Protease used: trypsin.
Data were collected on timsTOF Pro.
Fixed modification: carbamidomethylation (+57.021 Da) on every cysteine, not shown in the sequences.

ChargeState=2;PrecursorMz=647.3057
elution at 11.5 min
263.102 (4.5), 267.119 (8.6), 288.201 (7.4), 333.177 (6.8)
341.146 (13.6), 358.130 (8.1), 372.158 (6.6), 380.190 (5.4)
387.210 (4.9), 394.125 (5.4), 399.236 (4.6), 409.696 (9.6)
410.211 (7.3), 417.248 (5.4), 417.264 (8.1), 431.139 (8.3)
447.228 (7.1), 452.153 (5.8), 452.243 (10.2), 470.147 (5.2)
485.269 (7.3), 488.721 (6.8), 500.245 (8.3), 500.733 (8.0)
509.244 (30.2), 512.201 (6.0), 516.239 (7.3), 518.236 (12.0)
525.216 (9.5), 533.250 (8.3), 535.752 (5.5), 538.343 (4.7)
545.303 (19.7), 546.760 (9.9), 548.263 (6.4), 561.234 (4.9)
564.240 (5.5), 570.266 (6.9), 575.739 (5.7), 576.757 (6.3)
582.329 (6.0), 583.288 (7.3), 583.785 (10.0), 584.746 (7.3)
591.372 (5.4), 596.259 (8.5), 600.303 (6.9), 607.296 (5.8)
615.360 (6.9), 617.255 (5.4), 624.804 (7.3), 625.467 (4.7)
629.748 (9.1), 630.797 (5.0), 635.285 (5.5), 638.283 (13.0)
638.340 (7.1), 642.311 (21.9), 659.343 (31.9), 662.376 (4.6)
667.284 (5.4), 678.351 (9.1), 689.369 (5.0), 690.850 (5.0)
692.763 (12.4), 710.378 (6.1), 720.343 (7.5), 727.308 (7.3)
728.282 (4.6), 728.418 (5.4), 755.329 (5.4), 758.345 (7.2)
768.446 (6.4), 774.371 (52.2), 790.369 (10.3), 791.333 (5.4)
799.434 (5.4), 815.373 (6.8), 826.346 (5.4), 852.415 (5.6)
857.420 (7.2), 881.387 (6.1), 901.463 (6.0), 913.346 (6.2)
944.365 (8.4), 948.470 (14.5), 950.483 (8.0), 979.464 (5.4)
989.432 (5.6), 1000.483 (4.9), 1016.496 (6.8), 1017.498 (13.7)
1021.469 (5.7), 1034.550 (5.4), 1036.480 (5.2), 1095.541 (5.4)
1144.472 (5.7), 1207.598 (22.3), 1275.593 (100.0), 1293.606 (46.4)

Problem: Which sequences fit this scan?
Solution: EFDKDNQEIR
Chance of being right: 99%

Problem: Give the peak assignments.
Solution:
mz,ion
288.201,y2
399.236,y3-H2O
417.248,y3
500.245,y8-H2O^2
500.733,y8-NH3^2
509.244,y8^2
545.303,y4
617.255,b5-H2O
642.311,y5-NH3
659.343,y5
774.371,y6
1000.483,y8-NH3
1017.498,y8
1293.606,parent